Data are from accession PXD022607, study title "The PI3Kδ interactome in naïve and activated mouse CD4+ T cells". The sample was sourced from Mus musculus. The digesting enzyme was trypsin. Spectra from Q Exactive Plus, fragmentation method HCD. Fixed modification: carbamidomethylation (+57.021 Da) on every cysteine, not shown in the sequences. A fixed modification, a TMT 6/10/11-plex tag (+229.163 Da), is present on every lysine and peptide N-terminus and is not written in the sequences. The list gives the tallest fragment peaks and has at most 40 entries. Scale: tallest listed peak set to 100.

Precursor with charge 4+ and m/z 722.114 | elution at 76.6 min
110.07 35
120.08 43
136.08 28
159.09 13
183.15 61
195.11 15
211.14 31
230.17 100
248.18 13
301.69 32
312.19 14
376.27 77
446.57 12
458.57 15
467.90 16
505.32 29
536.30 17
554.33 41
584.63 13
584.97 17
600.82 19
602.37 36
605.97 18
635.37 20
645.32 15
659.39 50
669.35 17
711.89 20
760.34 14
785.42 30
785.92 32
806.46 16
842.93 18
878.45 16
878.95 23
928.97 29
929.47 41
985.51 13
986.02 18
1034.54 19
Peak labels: y1 +K (376.27), y2 +E (505.32), y3 +P (602.37), y3^2 (301.69), y4 +G (659.39), y5 +F (806.46), b3 +NWD (645.32), b4 +D (760.34), b7^3 +M[+15.9949]KH (467.90), b10^3 +LWD (605.97), immonium H (110.07), immonium F (120.08), immonium Y (136.08), immonium W (159.09), cleaved tag (230.17)
Call: NWDDM[+15.9949]KHLWDYTFGPEK (confidence 99%)
Mods: oxidation on M5 | Molecular formula: C125[13C]12H196N27[15N]3O36S | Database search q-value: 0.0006 | Neutral mass: 2884.427 Da | Order taken from the database: N1-D3, M5-H7, L8-D10, Y11-T12